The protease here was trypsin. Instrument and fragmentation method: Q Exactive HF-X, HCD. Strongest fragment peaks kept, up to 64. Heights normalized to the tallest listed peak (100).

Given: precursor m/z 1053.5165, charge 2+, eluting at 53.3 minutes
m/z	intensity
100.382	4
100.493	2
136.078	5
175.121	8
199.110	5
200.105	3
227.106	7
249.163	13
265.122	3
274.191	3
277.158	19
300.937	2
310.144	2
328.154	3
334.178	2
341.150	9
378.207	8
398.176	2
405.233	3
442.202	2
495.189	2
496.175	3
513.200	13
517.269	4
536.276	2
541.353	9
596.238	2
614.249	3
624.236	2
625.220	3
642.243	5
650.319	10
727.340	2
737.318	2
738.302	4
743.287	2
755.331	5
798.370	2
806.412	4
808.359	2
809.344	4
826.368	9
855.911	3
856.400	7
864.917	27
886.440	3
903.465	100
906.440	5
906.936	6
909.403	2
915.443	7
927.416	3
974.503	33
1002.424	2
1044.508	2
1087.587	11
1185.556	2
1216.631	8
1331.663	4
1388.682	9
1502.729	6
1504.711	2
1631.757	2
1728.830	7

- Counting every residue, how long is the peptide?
  A total of 19 residues.

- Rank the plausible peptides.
  IYTPENGDELAPGVNMMVR (prob. 99%)

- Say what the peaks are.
  y8 903.465 | y9 974.503 | y16 2+ 864.917 | b2 277.158 | a2 249.163 | internal PENGD 513.200 | y10 1087.587 | y5 650.319 | internal PEN 341.150 | y13 1388.682 | y11 1216.631 | b3 378.207 | y1 175.121 | y17 2+ 915.443 | y16 1728.830 | internal PE 227.106 | y16-NH3 2+ 856.400 | y14 1502.729 | y17-NH3 2+ 906.936 | imm(Y) 136.078 | internal PENGDE 642.243 | y17-H2O 2+ 906.440 | internal TP 199.110 | y7 806.412 | y12 1331.663 | y3 405.233 | internal YT 265.122 | y16-H2O 2+ 855.911 | y2 274.191 | y8-NH3 886.440 | internal TPE 328.154 | y4 536.276 | internal TPE-H2O 310.144 | prec-H2O 2+ 1044.508 | b11-H2O 1185.556 | b9-NH3 1002.424 | internal TPEN 442.202

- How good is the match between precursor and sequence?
  The error is +12.5 ppm, given a calculated m/z of 1053.5034.

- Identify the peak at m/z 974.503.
  m/z 974.503 is due to y9, that is, the last 9 residues (APGVNMMVR), charge 1+.

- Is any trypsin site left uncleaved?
  No missed cleavages.